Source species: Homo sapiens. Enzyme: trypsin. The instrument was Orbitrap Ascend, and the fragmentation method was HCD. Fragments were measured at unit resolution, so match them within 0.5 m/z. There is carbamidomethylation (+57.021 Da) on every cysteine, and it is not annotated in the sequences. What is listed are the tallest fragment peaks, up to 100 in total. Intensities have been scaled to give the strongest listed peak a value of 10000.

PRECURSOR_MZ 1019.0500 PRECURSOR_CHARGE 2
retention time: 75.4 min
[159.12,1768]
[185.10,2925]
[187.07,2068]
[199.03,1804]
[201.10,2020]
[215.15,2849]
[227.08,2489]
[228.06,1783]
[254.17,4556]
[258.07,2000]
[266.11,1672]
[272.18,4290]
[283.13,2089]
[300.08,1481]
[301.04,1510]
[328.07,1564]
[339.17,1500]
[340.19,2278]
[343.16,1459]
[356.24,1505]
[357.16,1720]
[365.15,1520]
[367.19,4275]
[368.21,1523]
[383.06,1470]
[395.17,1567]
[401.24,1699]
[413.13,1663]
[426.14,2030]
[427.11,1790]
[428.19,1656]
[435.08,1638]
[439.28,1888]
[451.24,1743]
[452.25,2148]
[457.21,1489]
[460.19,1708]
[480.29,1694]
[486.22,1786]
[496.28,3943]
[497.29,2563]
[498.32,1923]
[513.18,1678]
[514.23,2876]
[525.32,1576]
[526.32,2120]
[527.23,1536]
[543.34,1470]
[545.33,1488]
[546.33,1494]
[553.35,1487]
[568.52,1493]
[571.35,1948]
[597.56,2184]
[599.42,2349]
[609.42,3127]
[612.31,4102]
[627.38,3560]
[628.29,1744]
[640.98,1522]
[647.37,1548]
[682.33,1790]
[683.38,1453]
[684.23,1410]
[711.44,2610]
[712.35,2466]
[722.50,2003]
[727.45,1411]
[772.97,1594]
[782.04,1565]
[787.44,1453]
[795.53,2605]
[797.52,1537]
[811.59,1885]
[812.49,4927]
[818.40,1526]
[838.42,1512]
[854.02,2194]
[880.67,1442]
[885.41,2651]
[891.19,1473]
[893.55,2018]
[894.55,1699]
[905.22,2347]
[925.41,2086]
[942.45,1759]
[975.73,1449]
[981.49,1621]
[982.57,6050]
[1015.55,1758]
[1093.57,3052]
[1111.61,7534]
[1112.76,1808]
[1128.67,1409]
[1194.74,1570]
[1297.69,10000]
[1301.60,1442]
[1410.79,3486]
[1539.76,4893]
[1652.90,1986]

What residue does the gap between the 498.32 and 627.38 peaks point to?
With a residue mass of 129.04, glutamate (E) matches the gap of 129.06.

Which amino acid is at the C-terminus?
Lysine [K].

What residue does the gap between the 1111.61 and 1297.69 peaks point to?
Here the gap is 186.08, a match for tryptophan (W) with its residue mass of 186.08.

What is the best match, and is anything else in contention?
GLTLIELWEGLTVDDVQK[Label:13C(6)15N(2)], 99%

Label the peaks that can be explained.
159.12 → W immonium
254.17 → b3-H2O
272.18 → b3
283.13 → y2
367.19 → b4-H2O
368.21 → b4-H2O isotope
480.29 → y4-NH3 or b5-H2O
497.29 → y4
498.32 → b5
599.42 → a6
609.42 → b6-H2O
612.31 → y5
627.38 → b6
628.29 → b6 isotope
711.44 → y6
722.50 → b7-H2O
812.49 → y7
982.57 → y9
1111.61 → y10
1112.76 → y10 isotope
1297.69 → y11
1410.79 → y12
1539.76 → y13
1652.90 → y14

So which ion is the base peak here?
m/z 1297.69 is y11: the last 11 residues (WEGLTVDDVQK), charge 1+.